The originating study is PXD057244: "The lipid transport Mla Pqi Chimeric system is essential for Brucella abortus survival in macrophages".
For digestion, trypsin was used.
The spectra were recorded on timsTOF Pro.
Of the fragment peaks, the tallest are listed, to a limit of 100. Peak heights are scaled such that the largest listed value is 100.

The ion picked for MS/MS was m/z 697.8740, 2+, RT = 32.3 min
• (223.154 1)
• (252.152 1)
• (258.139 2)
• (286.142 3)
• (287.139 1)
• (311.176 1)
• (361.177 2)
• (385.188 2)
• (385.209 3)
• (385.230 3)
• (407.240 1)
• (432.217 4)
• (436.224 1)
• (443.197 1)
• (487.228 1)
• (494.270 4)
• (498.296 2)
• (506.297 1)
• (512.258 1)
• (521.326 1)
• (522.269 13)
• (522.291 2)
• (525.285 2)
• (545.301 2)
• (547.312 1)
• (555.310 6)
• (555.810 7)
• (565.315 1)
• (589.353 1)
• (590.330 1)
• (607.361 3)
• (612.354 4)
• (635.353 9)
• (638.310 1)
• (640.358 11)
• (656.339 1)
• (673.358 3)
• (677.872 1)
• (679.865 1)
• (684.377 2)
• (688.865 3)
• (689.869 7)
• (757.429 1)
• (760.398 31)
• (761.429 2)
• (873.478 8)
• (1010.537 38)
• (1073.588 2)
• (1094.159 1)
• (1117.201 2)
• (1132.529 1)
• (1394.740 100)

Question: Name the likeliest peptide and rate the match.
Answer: DGLVHISQLAADR (0.99)

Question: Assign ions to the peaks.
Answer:
m/z 361.18: y3
m/z 432.22: y4
m/z 545.30: y5
m/z 673.36: y6
m/z 760.40: y7
m/z 873.48: y8
m/z 1010.54: y9
m/z 555.31: y10(2+)
m/z 640.36: y12(2+)
m/z 286.14: b3
m/z 385.21: b4
m/z 522.27: b5
m/z 635.35: b6
m/z 656.34: y6-NH3
m/z 494.27: a5
m/z 688.87: precursor-H2O(2+)
m/z 1394.74: precursor
m/z 407.24: int. GLVH
m/z 555.81: y10(2+) M+1

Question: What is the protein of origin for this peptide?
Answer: Polyribonucleotide nucleotidyltransferase (pnp, Q57A96), residues 648 to 660.

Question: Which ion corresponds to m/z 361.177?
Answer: The identity of the m/z 361.177 peak is y3: the last 3 residues (ADR), charge 1+.